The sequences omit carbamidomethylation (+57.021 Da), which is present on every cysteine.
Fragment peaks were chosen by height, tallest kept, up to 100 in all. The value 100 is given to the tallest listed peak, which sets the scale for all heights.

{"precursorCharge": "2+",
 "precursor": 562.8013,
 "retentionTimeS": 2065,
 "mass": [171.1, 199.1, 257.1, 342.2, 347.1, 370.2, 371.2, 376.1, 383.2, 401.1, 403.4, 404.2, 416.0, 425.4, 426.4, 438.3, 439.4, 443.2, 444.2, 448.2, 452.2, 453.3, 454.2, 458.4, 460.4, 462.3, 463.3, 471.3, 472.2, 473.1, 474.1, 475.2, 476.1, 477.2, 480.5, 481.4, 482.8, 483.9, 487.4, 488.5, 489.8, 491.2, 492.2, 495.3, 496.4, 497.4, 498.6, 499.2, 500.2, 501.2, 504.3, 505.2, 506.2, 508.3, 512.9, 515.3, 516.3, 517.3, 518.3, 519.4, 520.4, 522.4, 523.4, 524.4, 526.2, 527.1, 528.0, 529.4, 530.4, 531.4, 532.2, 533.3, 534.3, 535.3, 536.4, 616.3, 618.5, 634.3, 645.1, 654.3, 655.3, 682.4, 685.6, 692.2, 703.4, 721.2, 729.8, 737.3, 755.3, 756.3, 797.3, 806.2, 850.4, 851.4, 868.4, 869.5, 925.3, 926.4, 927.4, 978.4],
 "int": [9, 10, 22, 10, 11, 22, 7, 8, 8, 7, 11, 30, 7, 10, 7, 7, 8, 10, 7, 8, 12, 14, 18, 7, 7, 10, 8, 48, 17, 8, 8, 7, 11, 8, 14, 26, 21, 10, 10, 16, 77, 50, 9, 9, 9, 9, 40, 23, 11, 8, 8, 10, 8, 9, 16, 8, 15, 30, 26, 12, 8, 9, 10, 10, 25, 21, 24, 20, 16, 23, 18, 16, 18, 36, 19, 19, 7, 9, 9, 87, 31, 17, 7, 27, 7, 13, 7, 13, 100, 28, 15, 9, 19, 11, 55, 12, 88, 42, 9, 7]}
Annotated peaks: y3 +TVK 347.1; y4 +G 404.2; y5 +S 491.2; y6 +Y 654.3; y7 +T 755.3; y8 +L 868.4; y9++ +Q 498.6; y10++ +A 534.3; b3 +GAQ 257.1; b4 +L 370.2; b5 +T 471.3; b6 +Y 634.3; b7 +S 721.2; b10 +GTV 978.4; y8-H2O 850.4; b5-NH3 454.2; b7-H2O 703.4; b4 13C 371.2; b5 13C 472.2; y5 13C 492.2; y6 13C 655.3; y7 13C 756.3; y8-H2O 13C 851.4; y8 13C 869.5
Candidates: {"GAQLTYSGTVK": "99%"}
Mods: none | Molecular formula: C49H81N13O17 | Theoretical neutral mass: 1123.5873 Da | Mass error: +0.6 ppm | Explained intensity: 37% | Cleavages seen: 9 of 10 | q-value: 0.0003 | Protein: RESC1/2 CYTH-like domain-containing protein (TCDM_02546, V5BVS4) | Protein positions: 288-298 | Observed mass: 1123.588 Da | Order not fixed by the main ion series: T9-V10

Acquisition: The sample material stems from Trypanosoma cruzi Dm28c. Sample details: strain: Dm28c; genotype: wild type. Enzyme used for proteolysis: trypsin. Acquisition instrument: LTQ Orbitrap XL ETD. Expect fragment mass errors of up to 0.5 m/z.